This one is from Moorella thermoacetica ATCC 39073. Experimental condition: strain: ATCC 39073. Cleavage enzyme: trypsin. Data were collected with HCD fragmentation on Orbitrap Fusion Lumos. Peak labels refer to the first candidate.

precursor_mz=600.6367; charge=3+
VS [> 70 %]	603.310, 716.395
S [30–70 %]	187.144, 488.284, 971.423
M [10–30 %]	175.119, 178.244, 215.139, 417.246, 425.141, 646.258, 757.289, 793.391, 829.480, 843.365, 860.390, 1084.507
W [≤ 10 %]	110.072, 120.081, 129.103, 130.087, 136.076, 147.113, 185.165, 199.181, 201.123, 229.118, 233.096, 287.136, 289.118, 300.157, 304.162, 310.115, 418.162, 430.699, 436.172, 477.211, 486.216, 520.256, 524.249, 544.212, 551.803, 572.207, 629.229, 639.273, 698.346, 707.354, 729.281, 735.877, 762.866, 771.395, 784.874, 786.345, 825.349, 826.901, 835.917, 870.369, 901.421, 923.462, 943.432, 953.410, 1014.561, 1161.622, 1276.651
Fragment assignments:
- 110.072: imm(H)
- 120.081: imm(F)
- 175.119: y1
- 187.144: a2
- 201.123: int(ID-CO)
- 215.139: b2
- 229.118: int(ID)
- 287.136: y2-NH3
- 300.157: int(LDA)
- 304.162: y2
- 310.115: int(DGH)
- 417.246: y3
- 425.141: int(DGHD)
- 477.211: b9-H2O++
- 486.216: b9++
- 488.284: y4
- 524.249: b5
- 603.310: y5
- 639.273: b6
- 707.354: y12++
- 716.395: y6
- 735.877: y13++
- 784.874: y14-NH3++
- 786.345: b7
- 793.391: y14++
- 825.349: b8-H2O
- 829.480: y7
- 843.365: b8
- 943.432: a9
- 953.410: b9-H2O
- 971.423: b9
- 1014.561: y9
- 1084.507: b10
- 1161.622: y10
- 1276.651: y11
Leading candidate: TIDGHDFGQILDALER (confidence 99%)
Formula: C78H122N22O27 | Calculated mass: 1798.8850 Da | Share of listed intensity explained: 78% | Neutral mass: 1798.888 Da | Order not fixed by the main ion series: T1-I2